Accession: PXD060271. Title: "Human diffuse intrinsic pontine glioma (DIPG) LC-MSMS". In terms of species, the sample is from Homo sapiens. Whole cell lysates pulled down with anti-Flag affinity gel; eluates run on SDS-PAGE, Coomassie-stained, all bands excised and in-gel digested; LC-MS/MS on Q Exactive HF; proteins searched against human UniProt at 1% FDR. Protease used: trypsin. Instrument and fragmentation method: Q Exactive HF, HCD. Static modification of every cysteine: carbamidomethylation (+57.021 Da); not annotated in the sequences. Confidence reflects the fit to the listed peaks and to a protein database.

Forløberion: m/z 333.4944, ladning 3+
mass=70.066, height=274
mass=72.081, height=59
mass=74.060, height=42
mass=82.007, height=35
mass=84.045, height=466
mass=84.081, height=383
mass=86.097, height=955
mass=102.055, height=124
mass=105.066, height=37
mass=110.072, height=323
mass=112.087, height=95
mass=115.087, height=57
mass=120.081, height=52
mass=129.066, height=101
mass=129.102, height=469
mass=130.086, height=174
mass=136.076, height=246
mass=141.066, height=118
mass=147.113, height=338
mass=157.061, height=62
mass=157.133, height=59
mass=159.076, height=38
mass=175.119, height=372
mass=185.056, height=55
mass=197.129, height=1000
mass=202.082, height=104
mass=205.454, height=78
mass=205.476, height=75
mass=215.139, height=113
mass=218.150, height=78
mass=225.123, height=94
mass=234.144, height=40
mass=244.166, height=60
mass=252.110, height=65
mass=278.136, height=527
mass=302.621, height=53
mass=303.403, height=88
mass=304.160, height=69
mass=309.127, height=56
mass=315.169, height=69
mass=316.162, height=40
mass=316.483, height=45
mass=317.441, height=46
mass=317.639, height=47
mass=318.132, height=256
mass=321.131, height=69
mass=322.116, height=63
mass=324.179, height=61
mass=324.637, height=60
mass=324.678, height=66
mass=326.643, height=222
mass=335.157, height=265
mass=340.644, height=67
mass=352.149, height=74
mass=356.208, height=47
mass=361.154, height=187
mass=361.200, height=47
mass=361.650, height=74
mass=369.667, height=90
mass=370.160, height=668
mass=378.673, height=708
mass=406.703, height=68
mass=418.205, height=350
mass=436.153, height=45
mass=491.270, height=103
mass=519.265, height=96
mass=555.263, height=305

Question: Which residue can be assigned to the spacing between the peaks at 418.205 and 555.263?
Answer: Peak-to-peak difference 137.058; matches histidine (H), residue mass 137.059.

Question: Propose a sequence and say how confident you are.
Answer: ELSNHNER (confident)

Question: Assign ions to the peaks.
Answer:
y1 175.119
y2 304.160
y3 418.205
y4 555.263
y4^2 278.136
y5^2 335.157
y6^2 378.673
y5-NH3^2 326.643
y6-H2O^2 369.667
y6-NH3^2 370.160
b2-H2O 225.123
a1 102.055
a2 215.139
SN internal 202.082
NH internal 252.110
LSN internal 315.169
imm. E-H2O 84.045
imm. L/I 86.097
imm. H 110.072
imm. R-NH3 112.087

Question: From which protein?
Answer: CLIP-associating protein 1 (CLASP1, Q7Z460), residues 1310 to 1317; number of other genes with the same peptide: 1.

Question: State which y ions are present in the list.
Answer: y1, y2, y3, y4, y5 and y6.

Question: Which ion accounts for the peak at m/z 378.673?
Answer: m/z 378.673 corresponds to y6^2, i.e. the last 6 residues (SNHNER), charge 2+.